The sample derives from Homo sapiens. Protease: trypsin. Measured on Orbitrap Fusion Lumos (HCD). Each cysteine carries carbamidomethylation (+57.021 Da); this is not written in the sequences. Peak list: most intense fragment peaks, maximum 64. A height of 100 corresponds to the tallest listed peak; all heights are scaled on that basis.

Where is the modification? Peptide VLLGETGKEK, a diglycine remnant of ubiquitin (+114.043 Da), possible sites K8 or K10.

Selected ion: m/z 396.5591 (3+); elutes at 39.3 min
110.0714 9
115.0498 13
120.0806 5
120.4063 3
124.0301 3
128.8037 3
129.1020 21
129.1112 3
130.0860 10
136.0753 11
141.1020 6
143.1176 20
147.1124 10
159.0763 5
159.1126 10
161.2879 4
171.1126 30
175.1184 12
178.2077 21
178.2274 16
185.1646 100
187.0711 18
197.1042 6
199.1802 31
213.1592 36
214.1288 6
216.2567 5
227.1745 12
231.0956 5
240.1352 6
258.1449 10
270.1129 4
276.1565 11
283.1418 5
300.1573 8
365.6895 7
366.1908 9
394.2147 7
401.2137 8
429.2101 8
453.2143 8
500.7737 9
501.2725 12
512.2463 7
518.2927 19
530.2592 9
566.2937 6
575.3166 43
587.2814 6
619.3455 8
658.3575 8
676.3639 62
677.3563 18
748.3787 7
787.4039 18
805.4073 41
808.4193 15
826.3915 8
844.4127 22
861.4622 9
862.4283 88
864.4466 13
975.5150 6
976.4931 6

Modification at K8 explains y1 at 147.1124 and y2 at 276.1565; modification at K10 does not. The modification is on K8: VLLGETGK[GG]EK.

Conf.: 99%
Fragment ions: 129.1020 y1-H2O | 130.0860 y1-NH3 | 143.1176 int. LG-CO | 147.1124 y1 | 159.0763 int. TG | 171.1126 int. LG | 185.1646 a2 | 187.0711 int. GE | 199.1802 int. LL-CO | 213.1592 b2 | 227.1745 int. LL | 258.1449 y2-H2O | 276.1565 y2 | 300.1573 int. LGE | 401.2137 int. TGK[GG] | 429.2101 int. GK[GG]E | 501.2725 y3-NH3 | 518.2927 y3 | 530.2592 int. ETGK[GG] | 575.3166 y4 | 658.3575 y5-H2O | 676.3639 y5 | 787.4039 y6-H2O | 805.4073 y6 | 844.4127 y7-H2O | 862.4283 y7 | 975.5150 y8